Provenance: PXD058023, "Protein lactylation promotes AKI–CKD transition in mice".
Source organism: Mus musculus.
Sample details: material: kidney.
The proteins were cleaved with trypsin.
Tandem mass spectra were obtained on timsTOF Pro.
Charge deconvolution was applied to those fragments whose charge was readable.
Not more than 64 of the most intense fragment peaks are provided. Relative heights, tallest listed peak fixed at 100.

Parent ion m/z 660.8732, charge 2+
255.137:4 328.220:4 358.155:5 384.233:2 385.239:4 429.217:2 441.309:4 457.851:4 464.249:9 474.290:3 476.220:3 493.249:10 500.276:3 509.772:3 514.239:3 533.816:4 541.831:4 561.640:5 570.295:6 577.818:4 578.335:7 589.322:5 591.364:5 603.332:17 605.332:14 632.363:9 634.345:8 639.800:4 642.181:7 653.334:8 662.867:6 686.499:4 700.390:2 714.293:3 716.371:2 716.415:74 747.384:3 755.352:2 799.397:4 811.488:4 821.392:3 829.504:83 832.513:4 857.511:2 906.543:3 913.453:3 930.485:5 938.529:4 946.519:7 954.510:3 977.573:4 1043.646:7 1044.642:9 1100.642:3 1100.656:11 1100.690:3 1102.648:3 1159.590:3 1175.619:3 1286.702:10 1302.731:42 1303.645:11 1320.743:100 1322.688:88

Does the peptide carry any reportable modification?
Yes. Modification entry: hydroxyisobutyrylation on K4.

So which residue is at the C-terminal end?
K (lysine).

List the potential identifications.
GYGK[hydroxyisobutyryl]ILEVDLK - probable, 90%

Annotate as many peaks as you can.
m/z 474.290: y4
m/z 603.332: y5
m/z 716.415: y6
m/z 829.504: y7
m/z 1043.646: y8
m/z 1100.656: y9
m/z 632.363: y10^2
m/z 605.332: b5
m/z 946.519: b8
m/z 811.488: y7-18
m/z 541.831: y9-18^2
m/z 700.390: b6-18
m/z 1320.743: precursor
m/z 441.309: internal-K[hydroxyisobutyryl]IL
m/z 1044.642: y8 iso1

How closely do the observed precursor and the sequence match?
Error in ppm: -1.4 (calculated m/z 660.8741).

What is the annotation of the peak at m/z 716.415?
At m/z 716.415 the ion is y6, which denotes the last 6 residues (LEVDLK), charge 1+.

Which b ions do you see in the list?
b5 and b8.

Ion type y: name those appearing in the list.
y4, y5, y6, y7, y8, y9 and y10.